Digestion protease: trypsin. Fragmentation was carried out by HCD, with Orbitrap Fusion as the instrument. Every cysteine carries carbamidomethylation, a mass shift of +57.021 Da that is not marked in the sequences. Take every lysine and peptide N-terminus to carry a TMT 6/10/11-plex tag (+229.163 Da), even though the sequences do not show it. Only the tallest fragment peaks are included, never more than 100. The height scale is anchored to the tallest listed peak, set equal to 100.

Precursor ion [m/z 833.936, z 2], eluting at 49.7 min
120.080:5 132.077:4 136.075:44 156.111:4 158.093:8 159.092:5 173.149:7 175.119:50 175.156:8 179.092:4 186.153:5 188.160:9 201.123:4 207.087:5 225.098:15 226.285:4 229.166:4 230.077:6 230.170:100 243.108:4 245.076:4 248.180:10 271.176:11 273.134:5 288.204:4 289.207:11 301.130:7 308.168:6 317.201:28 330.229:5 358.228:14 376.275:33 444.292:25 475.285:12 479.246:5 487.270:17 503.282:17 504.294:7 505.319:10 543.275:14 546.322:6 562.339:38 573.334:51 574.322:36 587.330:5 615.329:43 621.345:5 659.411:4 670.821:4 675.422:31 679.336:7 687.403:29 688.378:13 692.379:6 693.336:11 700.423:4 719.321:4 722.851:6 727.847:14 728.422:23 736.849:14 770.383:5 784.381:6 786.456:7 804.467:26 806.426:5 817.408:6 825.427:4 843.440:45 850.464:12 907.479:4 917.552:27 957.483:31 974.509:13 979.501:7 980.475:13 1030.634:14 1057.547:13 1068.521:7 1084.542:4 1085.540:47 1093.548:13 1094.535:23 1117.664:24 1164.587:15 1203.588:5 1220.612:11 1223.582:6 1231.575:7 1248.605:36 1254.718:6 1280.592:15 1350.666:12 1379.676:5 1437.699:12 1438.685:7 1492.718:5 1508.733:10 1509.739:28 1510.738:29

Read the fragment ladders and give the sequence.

Precursor m/z 833.936, charge 2+, neutral mass 1665.857 Da.

y ladder, starting at 19.018 for water plus a proton, read from the C-terminus:
y1 175.119: +156.101 = R
y2 288.204: +113.085 = L/I
y ion 444.292: +156.088 = a mass that would fit R, or G + V
y ion 573.334: +129.042 = E
y ion 817.408: +244.074 = a mass that would fit D + E, or M(+15.99) + P
y ion 980.475: +163.067 = Y
y ion 1093.548: +113.073 = L/I
y ion 1164.587: +71.039 = A
y ion 1350.666: +186.079 = W
How far from the last y ion to MH+? 316.20 = S with the terminal +229.16

b series (read from the N-terminus; start 1.007, a proton):
b1 317.201: +316.194 = S with the terminal +229.16
b2 503.282: +186.081 = W
b3 574.322: +71.040 = A
b4 687.403: +113.081 = L/I
b5 850.464: +163.061 = Y
b6 979.501: +129.037 = E
b7 1094.535: +115.034 = D
b8 1223.582: +129.047 = E
b9 1280.592: +57.010 = G
b10 1379.676: +99.084 = V
Taking water and the last b ion from MH+ leaves 269.18 = a mass that would fit L/I + R

This spectrum was matched to SWALYEDEGVIR, which has a computed mass of 1665.857 Da. These steps cannot tell L from I.

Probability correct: 0.99
Matched peaks:
m/z 175.119: y1
m/z 288.204: y2
m/z 444.292: y4
m/z 573.334: y5
m/z 817.408: y7
m/z 980.475: y8
m/z 1093.548: y9
m/z 1164.587: y10
m/z 1350.666: y11
m/z 317.201: b1
m/z 503.282: b2
m/z 574.322: b3
m/z 687.403: b4
m/z 850.464: b5
m/z 979.501: b6
m/z 1094.535: b7
m/z 1223.582: b8
m/z 1280.592: b9
m/z 1379.676: b10
m/z 158.093: y1-NH3
m/z 271.176: y2-NH3
m/z 289.207: a1
m/z 475.285: a2
m/z 546.322: a3
m/z 659.411: a4
m/z 825.427: precursor-NH3++
m/z 136.075: immonium Y
m/z 159.092: immonium W
m/z 230.170: tag ion